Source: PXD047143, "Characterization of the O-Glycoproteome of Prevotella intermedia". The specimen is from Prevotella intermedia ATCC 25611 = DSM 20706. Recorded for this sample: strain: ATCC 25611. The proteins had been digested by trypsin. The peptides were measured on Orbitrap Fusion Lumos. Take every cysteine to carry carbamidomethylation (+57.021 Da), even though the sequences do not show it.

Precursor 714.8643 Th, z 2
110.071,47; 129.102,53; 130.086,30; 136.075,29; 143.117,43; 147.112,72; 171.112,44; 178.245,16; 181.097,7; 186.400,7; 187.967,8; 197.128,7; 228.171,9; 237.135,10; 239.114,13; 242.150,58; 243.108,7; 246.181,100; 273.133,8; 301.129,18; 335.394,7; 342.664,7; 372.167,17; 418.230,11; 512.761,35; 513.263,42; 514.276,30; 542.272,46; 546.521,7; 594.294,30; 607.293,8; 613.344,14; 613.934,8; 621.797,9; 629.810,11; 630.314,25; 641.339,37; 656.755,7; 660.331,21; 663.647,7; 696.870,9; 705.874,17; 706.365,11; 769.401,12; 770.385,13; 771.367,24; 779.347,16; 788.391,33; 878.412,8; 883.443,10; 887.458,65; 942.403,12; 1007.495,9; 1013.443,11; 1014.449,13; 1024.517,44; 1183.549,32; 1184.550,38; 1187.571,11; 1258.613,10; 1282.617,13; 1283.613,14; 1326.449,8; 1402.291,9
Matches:
  GIAYHVQNQGDVK [firm]
PTMs: none
Chemical formula: C62H97N19O20
Explained intensity: 82%
Backbone bonds with an ion: 10 of 12
Neutral mass: 1427.714 Da
What each peak is: 110.071 = immonium H | 129.102 = y1-18 | 130.086 = y1-17 | 136.075 = immonium Y | 143.117 = a2 | 147.112 = y1 | 171.112 = b2 | 228.171 = y2-18 | 237.135 = HV internal | 242.150 = b3 | 243.108 = QN internal | 246.181 = y2 | 273.133 = YH-28 internal | 301.129 = YH internal | 372.167 = AYH internal | 418.230 = y4 | 512.761 = y9^2 | 513.263 = y9^2 M+1 | 514.276 = a5 | 542.272 = b5 | 594.294 = y10^2 | 613.344 = a6 | 629.810 = y11^2 | 641.339 = b6 | 660.331 = y6 | 769.401 = b7 | 770.385 = y7-18 | 771.367 = y7-17 | 788.391 = y7 | 883.443 = b8 | 887.458 = y8 | 1007.495 = y9-17 | 1024.517 = y9 | 1183.549 = b11 | 1184.550 = b11 M+1 | 1187.571 = y10 | 1258.613 = y11 | 1282.617 = b12 | 1283.613 = b12 M+1